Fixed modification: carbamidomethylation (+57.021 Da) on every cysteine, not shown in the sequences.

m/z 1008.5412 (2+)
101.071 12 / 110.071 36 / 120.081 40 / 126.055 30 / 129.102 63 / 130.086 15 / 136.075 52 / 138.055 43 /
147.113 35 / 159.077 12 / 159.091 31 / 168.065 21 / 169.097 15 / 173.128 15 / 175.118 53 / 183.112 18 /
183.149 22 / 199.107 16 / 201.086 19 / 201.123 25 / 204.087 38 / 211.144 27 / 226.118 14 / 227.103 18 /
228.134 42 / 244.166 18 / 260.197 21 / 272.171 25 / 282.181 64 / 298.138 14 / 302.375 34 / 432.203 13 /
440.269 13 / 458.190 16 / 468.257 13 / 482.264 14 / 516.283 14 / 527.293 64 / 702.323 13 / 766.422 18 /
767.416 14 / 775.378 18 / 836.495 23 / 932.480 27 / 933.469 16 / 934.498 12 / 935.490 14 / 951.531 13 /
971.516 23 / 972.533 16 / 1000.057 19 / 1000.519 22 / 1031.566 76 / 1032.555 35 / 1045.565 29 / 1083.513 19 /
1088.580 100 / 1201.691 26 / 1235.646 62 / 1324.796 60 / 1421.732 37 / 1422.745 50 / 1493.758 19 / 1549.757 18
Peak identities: 120.081: immonium F, 159.091: immonium W, 175.118: y1+, 201.086: b2+, 282.181: internal PLA, 468.257: internal PLAW, 516.283: y11++, 527.293: y5+, 766.422: y8+, 767.416: y8+ M+1, 934.498: y10+, 935.490: y10+ M+1, 1031.566: y11+, 1032.555: y11+ M+1, 1088.580: y12+, 1235.646: y13+, 1421.732: y14+, 1422.745: y14+ M+1
Possible sequences: {"AELPLAWFGPPAPAAPPSAR": "90%"}
Modified residues: none
Molecular formula: C96H142N24O24
Monoisotopic mass: 2015.0629 Da
Precursor error: +2.5 ppm
Backbone bonds with an ion: 9 of 19
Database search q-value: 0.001
Species: Mus musculus

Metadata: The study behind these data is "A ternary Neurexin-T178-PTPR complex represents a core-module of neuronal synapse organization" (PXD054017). The study covers Mus musculus and Rattus norvegicus. The sample: material: brain membrane fraction; treatment: none (input membranes); method: Q Exactive HF-X, HCD top25. The sample was digested using trypsin. Method used for fragmentation: HCD.